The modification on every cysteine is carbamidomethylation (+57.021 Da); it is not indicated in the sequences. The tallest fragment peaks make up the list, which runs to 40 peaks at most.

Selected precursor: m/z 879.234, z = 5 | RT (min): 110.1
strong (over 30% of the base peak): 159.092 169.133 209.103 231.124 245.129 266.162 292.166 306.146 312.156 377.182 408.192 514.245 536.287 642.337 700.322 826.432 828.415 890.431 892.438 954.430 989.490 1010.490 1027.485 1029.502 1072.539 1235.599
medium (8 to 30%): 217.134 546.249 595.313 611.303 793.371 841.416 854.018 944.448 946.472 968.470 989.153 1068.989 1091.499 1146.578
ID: KHAAYAWPFYKPVDVEALGLHDYCDIIKHPM(ox)DM(ox)STIK
Estimated confidence: probable, 90%
Modified residues: oxidation on M31 and oxidation on M33
Chemical formula: C201H299N49O56S3
Calculated mass: 4391.1217 Da
Order not fixed by the main ion series: K1-H2, A3-A6, P8-F9, P12-K28, P30-D32, M33-K37
Assignments: 828.42 is b7+ | 890.43 is y8-CH4SO+ | 954.43 is y8+ | 1072.54 is b9+ | 514.25 is y9-CH4SO++ | 1010.49 is y26+++ | 312.16 is int PVD | 1235.60 is b10+ | 1027.49 is y9-CH4SO+ | 536.29 is int PFYK | 408.19 is int PFY | 159.09 is imm. W | 377.18 is int AAYA | 306.15 is int AAY | 266.16 is b2+ | 642.34 is b6+ | 611.30 is int PVDVEA | 595.31 is y5+ | 546.25 is y9++

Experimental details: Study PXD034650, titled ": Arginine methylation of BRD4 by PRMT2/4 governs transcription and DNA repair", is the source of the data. Source species: Homo sapiens. Recorded for this sample: strain: HEK293T; material: Myc-BRD4 immunoprecipitate gel band; genotype: overexpression of Myc-BRD4. Protease for the digest: trypsin. Acquired on Orbitrap Fusion Lumos with HCD.